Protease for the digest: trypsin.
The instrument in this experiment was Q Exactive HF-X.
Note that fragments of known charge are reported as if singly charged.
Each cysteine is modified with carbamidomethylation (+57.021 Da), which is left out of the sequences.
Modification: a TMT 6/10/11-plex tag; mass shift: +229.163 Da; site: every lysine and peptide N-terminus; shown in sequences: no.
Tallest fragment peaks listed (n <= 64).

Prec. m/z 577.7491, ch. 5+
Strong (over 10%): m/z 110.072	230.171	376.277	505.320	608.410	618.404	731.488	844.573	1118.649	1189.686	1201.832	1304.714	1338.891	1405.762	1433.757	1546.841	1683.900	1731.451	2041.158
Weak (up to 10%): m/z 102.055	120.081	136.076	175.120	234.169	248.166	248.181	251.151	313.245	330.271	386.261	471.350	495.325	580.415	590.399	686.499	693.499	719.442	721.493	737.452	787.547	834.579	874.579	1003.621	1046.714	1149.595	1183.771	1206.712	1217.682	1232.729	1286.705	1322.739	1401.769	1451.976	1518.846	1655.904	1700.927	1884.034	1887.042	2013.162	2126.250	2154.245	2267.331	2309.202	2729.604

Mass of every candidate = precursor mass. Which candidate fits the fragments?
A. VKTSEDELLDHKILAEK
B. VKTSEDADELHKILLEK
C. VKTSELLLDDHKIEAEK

The peptide is VKTSEDADELHKILLEK (B).

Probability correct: 0.99
Marked peaks:
  102.055 imm. E
  110.072 imm. H
  230.171 tag ion
  251.151 int. LH
  376.277 y1
  471.350 int. KI
  495.325 int. HK
  505.320 y2
  608.410 int. LHK
  618.404 y3
  686.499 b2
  721.493 int. LHKI
  731.488 y4
  737.452 int. ELHK
  787.547 b3
  844.573 y5
  874.579 b4
  1003.621 b5
  1118.649 b6
  1189.686 b7
  1201.832 y6
  1286.705 b8-H2O
  1304.714 b8
  1338.891 y7
  1405.762 a9
  1433.757 b9
  1451.976 y8
  1518.846 a10
  1546.841 b10
  1655.904 a11
  1683.900 b11
  2013.162 a12
  2041.158 b12
  2126.250 a13
  2154.245 b13
  2267.331 b14